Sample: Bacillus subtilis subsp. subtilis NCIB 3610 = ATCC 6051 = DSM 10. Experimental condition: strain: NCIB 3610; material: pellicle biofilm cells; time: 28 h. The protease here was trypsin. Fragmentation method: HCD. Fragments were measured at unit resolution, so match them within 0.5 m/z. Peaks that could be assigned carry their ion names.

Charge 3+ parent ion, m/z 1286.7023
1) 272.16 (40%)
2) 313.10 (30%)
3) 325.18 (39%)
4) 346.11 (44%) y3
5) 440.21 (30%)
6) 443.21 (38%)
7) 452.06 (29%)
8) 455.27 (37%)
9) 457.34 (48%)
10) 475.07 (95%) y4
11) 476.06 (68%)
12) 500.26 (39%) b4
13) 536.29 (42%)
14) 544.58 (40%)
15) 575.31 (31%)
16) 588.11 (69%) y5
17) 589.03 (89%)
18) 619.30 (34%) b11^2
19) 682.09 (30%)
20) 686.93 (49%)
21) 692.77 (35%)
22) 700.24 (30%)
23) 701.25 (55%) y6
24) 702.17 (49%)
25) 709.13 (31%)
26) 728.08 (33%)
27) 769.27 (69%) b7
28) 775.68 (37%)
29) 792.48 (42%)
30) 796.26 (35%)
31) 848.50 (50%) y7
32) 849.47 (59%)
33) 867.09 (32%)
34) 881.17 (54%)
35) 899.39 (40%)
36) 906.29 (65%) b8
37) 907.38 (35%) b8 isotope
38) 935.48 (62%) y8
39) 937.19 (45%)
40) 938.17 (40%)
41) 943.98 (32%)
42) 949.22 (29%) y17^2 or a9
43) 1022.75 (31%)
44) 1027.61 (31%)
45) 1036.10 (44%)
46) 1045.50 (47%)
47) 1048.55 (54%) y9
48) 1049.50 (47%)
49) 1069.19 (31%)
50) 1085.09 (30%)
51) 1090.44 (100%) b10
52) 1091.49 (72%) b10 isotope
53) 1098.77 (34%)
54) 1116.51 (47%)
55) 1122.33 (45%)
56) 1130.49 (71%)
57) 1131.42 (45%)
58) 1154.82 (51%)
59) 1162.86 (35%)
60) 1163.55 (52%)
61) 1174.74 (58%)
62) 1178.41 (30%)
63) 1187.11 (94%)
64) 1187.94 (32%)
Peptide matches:
1. KLEELGVHAIM[Oxidation]PGASPIGSGQGILNPLNLSFIIEQAK - very strong
Calculated mass: 3857.0761 Da | Precursor error: +2.3 ppm | Intensity explained: 29% | Cleavages seen: 12 of 36 | Protein match: Thiazole synthase (thiG, O31618) | Residues: 142-178 | Protein's organism: Bacillus subtilis